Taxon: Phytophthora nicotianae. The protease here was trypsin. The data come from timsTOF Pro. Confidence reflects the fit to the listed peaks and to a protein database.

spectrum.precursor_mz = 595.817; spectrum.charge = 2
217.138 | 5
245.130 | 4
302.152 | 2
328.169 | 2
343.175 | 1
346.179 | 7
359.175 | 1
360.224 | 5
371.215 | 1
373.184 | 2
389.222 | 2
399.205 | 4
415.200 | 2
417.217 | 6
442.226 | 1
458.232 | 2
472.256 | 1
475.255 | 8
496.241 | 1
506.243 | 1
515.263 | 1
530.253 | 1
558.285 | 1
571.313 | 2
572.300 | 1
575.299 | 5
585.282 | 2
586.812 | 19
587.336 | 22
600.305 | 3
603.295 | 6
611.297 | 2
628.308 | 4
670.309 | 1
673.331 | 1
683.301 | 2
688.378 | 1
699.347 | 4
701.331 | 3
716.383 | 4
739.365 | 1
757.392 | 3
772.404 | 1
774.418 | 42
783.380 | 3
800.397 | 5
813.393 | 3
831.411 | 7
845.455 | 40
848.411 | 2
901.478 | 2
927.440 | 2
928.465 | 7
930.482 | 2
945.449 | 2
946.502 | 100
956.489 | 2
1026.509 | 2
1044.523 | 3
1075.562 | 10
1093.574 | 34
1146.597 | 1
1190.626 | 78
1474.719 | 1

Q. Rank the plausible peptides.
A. PFTAWLDNVK
Match confidence: 0.99

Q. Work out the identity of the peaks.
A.
m/z 360.224: y3+
m/z 475.255: y4+
m/z 774.418: y6+
m/z 845.455: y7+
m/z 946.502: y8+
m/z 1093.574: y9+
m/z 245.130: b2+
m/z 346.179: b3+
m/z 417.217: b4+
m/z 603.295: b5+
m/z 716.383: b6+
m/z 831.411: b7+
m/z 945.449: b8+
m/z 1044.523: b9+
m/z 458.232: y4-NH3+
m/z 571.313: y5-NH3+
m/z 757.392: y6-NH3+
m/z 1075.562: y9-H2O+
m/z 328.169: b3-H2O+
m/z 399.205: b4-H2O+
m/z 585.282: b5-H2O+
m/z 813.393: b7-H2O+
m/z 927.440: b8-H2O+
m/z 1026.509: b9-H2O+
m/z 217.138: a2+
m/z 389.222: a4+
m/z 575.299: a5+
m/z 586.812: prec-H2O++
m/z 1190.626: prec+
m/z 359.175: int. TAW
m/z 415.200: int. WLD
m/z 472.256: int. TAWL
m/z 506.243: int. FTAW

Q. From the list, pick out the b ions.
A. b2, b3, b4, b5, b6, b7, b8 and b9.

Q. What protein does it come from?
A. F-ATPase gamma subunit (L914_10223, W2GQV4), residues 67 to 76; the same sequence is also encoded elsewhere (other genes: 1).